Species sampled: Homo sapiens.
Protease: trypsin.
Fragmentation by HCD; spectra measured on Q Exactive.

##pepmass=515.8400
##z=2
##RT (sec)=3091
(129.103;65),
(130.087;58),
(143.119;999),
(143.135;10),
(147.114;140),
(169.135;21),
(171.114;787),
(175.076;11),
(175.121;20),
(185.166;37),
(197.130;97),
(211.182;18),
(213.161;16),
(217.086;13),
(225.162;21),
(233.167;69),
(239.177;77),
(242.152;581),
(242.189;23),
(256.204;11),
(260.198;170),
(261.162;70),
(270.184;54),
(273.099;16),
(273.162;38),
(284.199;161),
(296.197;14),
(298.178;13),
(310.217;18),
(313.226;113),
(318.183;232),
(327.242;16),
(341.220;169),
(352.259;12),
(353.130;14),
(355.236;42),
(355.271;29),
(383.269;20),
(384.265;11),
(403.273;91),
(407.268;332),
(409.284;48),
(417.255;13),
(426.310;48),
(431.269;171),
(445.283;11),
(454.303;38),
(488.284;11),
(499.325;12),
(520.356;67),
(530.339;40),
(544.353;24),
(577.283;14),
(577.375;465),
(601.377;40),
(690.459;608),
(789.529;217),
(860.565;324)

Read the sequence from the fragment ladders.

Charge 2+ and m/z 515.8400 put the neutral mass of the precursor at 1029.665 Da.

y ions in order from the C-terminus, measured from water plus a proton (19.018):
y1 147.114: +128.096 = K
y2 260.198: +113.084 = L/I
y3 407.268: +147.070 = F
y4 520.356: +113.088 = L/I
y5 577.375: +57.019 = G
y6 690.459: +113.084 = L/I
y7 789.529: +99.070 = V
y8 860.565: +71.036 = A
Difference between MH+ and the last y ion: 170.11 = a gap consistent with A + V, or G + L/I

Starting from a proton (1.007), the b series reads from the N-terminus:
b2 171.114: +170.107 = a gap consistent with A + V, or G + L/I
b3 242.152: +71.038 = A
b4 341.220: +99.068 = V
b5 454.303: +113.083 = L/I

Sequence with mass gaps: {170.107}AVLGLFLK. I and L are not distinguished.

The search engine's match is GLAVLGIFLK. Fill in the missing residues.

GL accounts for the 170.107 gap (calc. 170.106).
Whole peptide: calculated 1029.659 Da, measured 1029.665.

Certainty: very strong, 98%
Fragment ions:
147.114 → y1+
260.198 → y2+
407.268 → y3+
520.356 → y4+
577.375 → y5+
690.459 → y6+
789.529 → y7+
860.565 → y8+
171.114 → b2+
242.152 → b3+
341.220 → b4+
454.303 → b5+
129.103 → y1-H2O+
130.087 → y1-NH3+
242.189 → y2-H2O+
143.119 → a2+
313.226 → a4+
426.310 → a5+
185.166 → internal VL-CO
213.161 → internal VL
233.167 → internal IF-CO
261.162 → internal IF
270.184 → internal VLG
284.199 → internal LAV
318.183 → internal GIF
383.269 → internal VLGI
431.269 → internal LGIF